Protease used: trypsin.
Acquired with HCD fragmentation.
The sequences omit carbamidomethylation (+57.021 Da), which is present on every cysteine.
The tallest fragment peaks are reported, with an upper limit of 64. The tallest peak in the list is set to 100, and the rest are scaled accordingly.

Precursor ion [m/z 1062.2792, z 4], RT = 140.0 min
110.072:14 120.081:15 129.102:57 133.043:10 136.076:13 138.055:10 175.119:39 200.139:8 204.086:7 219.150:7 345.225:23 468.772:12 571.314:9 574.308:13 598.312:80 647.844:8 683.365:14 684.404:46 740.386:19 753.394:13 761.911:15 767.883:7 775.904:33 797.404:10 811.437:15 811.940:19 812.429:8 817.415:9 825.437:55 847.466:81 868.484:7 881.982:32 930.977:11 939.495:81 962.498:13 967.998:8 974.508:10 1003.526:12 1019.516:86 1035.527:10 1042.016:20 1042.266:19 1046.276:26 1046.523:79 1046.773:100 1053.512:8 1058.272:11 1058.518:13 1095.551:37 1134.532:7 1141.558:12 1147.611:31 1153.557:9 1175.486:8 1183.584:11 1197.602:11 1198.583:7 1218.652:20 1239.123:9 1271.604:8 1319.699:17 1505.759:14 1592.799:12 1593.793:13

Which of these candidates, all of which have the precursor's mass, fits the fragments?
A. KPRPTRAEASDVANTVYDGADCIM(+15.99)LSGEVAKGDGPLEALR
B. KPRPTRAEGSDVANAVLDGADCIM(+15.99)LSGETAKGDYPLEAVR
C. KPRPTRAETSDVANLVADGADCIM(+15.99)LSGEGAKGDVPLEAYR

Answer: B (KPRPTRAEGSDVANAVLDGADCIM(+15.99)LSGETAKGDYPLEAVR). Match counts for b and y ions: 4 for A, 24 for B and 11 for C.

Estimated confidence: confident
Peak annotations: 133.04 -> Imm-C(cam) | 136.08 -> Imm-Y | 175.12 -> y1 | 200.14 -> internal-AK | 345.23 -> y3 | 468.77 -> b8^2+ | 574.31 -> y10^2+ | 598.31 -> b11^2+ | 647.84 -> b12^2+ | 683.37 -> b13^2+ | 684.40 -> y6 | 740.39 -> b14^2+ | 775.90 -> b15^2+ | 825.44 -> b16^2+ | 847.47 -> y7 | 881.98 -> b17^2+ | 930.98 -> b18-NH3^2+ | 939.50 -> b18^2+ | 962.50 -> y8 | 968.00 -> b19^2+ | 1003.53 -> b20^2+ | 1019.52 -> y9 | 1046.28 -> precursor-CH4SO^4+ | 1046.52 -> precursor-CH4SO^4+ 13C | 1046.77 -> precursor-CH4SO^4+ 13C2 | 1147.61 -> y10 | 1197.60 -> b23^2+ | 1218.65 -> y11 | 1319.70 -> y12 | 1505.76 -> y14 | 1592.80 -> y15 | 1593.79 -> y15 13C